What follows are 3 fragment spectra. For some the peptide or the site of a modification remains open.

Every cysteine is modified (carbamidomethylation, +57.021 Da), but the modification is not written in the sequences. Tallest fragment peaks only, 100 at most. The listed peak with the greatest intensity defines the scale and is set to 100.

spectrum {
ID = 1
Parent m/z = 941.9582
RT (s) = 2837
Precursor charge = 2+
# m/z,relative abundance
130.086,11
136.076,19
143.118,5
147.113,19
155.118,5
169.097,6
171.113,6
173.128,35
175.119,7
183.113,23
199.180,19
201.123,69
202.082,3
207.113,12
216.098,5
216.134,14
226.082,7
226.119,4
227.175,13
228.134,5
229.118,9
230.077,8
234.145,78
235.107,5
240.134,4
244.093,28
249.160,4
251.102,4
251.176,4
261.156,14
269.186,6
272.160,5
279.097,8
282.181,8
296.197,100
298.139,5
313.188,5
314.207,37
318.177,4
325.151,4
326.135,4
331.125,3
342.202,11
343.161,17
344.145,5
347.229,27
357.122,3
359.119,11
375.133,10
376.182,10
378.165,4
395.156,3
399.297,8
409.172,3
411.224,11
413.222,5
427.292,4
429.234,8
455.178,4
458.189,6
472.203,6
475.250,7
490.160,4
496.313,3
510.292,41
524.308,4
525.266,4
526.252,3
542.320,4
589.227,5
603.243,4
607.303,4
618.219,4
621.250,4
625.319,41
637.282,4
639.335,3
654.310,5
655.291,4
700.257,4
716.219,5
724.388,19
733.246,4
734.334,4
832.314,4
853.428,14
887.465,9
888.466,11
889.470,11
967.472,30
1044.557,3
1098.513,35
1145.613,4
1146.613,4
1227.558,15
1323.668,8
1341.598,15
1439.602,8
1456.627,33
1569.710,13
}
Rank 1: ISILN[+0.9840]NEMNEVDYISK [confident, 99%]
Formula: C81H131N19O30S
Neutral mass: 1881.902 Da
Residues the ladder does not order: I1-S2
Identified fragments: 147.11 y1; 234.15 y2; 347.23 y3; 510.29 y4; 625.32 y5; 724.39 y6; 853.43 y7; 967.47 y8; 1098.51 y9; 1227.56 y10; 1341.60 y11; 1456.63 y12; 1569.71 y13; 201.12 b2; 314.21 b3; 427.29 b4; 542.32 b5; 130.09 y1-NH3; 216.13 y2-H2O; 607.30 y5-H2O; 1439.60 y12-NH3; 183.11 b2-H2O; 296.20 b3-H2O; 524.31 b5-H2O; 639.34 b6-NH3; 173.13 a2; 399.30 a4; 199.18 internal-IL-CO; 202.08 internal-N[+0.9840]N-CO; 216.10 internal-NE-CO; 226.08 internal-NE-H2O; 227.18 internal-IL; 229.12 internal-LN[+0.9840]; 230.08 internal-N[+0.9840]N; 244.09 internal-NE; 251.10 internal-DY-CO; 279.10 internal-DY; 326.14 internal-EVD-H2O; 342.20 internal-ILN[+0.9840]; 343.16 internal-LN[+0.9840]N; 344.15 internal-EVD; 357.12 internal-NEM-H2O; 359.12 internal-N[+0.9840]NE; 375.13 internal-NEM; 378.17 internal-VDY; 429.23 internal-SILN[+0.9840]; 458.19 internal-NEVD; 472.20 internal-LN[+0.9840]NE; 490.16 internal-N[+0.9840]NEM; 136.08 imm. Y

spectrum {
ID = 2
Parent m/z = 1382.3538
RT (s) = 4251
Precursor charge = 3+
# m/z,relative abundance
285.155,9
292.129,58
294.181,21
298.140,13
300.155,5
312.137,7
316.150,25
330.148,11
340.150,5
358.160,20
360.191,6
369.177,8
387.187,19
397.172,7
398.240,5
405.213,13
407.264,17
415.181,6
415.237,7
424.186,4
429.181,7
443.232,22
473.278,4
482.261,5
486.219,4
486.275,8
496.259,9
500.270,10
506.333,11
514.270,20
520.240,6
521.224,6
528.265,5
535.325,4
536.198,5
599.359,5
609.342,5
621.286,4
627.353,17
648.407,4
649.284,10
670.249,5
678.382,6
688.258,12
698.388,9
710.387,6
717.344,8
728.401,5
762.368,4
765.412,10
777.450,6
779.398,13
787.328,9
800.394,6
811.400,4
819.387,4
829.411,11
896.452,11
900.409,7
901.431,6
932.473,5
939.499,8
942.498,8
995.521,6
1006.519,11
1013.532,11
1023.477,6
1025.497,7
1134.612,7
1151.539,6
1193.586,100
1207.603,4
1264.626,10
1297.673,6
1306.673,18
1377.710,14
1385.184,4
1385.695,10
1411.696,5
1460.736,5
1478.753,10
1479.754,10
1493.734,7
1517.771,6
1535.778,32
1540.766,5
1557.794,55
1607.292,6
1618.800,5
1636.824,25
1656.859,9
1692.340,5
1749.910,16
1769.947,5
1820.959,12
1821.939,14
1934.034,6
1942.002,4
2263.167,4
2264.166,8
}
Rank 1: YQIDEIGINITDWGIN[+0.9840]LDEGDIVPYYKNDEIQLFK [likely, 70%] / YQIDEIGIN[+0.9840]ITDWGINLDEGDIVPYYKNDEIQLFK [unlikely, 10%] / YQIDEIGINITDWGINLDEGDIVPYYKNDEIQLFK at M+1 [unlikely, 5%]
Neutral mass: 4144.040 Da
Identified fragments (best match): 294.18 y2; 407.26 y3; 535.33 y4; 648.41 y5; 777.45 y6; 1006.52 y8; 1134.61 y9; 1297.67 y10; 1460.74 y11; 1557.79 y12; 779.40 y12++; 1656.86 y13; 1769.95 y14; 1942.00 y16; 1207.60 y20++; 1385.70 y23++; 1493.73 y25++; 1607.29 y27++; 1692.34 y29++; 292.13 b2; 405.21 b3; 520.24 b4; 649.28 b5; 762.37 b6; 819.39 b7; 932.47 b8; 1540.77 y12-NH3; 621.29 a5; 285.16 internal-GIN; 300.16 internal-EIG; 340.15 internal-IDE-H2O; 358.16 internal-IDE; 360.19 internal-VPY; 398.24 internal-IGIN; 415.18 internal-DEIG; 424.19 internal-PYY; 473.28 internal-IVPY; 486.22 internal-QIDE

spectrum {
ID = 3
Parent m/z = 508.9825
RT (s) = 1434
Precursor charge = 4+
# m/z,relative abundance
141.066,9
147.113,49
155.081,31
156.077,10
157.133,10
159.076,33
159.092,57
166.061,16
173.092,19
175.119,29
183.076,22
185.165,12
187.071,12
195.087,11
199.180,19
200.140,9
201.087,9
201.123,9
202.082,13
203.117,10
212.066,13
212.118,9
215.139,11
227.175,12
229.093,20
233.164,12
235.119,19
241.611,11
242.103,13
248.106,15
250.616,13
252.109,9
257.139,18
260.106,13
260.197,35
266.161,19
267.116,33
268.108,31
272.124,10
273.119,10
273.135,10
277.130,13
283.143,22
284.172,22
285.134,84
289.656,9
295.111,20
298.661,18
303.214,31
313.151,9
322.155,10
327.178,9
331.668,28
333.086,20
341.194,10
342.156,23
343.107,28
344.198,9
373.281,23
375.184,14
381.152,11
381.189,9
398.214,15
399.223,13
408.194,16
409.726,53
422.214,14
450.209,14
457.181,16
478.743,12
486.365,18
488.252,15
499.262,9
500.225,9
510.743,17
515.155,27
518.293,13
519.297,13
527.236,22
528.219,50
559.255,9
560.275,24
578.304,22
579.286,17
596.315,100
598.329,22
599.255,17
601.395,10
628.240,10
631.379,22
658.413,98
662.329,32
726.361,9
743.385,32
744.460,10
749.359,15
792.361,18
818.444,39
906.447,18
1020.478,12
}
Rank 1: FHGN[+0.9840]AANNNWYFPTNHK [confident, 98%]
Formula: C93H121N27O26
Neutral mass: 2031.901 Da
Residues the ladder does not order: F1-H2, N7-W10
Identified fragments: 147.11 y1; 284.17 y2; 398.21 y3; 499.26 y4; 596.32 y5; 298.66 y5++; 743.39 y6; 906.45 y7; 285.13 b2; 342.16 b3; 457.18 b4; 229.09 b4++; 528.22 b5; 599.26 b6; 266.16 y2-H2O; 381.19 y3-NH3; 578.30 y5-H2O; 579.29 y5-NH3; 289.66 y5-H2O++; 726.36 y6-NH3; 257.14 a2; 500.23 a5; 313.15 internal-PTN; 381.15 internal-HGN[+0.9840]A; 408.19 internal-YFP; 450.21 internal-PTNH; 159.09 imm. W

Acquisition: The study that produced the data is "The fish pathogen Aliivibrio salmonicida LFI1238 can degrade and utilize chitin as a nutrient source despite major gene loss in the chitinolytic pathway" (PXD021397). Organism of origin: Aliivibrio salmonicida LFI1238. The study tests whether the fish pathogen Aliivibrio salmonicida LFI1238 can degrade and use chitin despite gene decay in its chitinolytic pathway. Proteomics was done on cultures grown on beta-chitin as the sole carbon source, split into supernatant, cell pellet and substrate-bound fractions, to detect the chitinase and lytic polysaccharide monooxygenases. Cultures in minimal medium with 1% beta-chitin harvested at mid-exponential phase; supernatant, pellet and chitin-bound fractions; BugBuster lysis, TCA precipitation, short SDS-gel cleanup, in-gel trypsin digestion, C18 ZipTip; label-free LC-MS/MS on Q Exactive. Sample conditions: strain: LFI1238; medium: minimal medium with 1% beta-chitin as sole carbon source; time: mid-exponential phase. The peptides come from proteins digested with trypsin. Spectra were acquired by HCD fragmentation; the instrument was Q Exactive.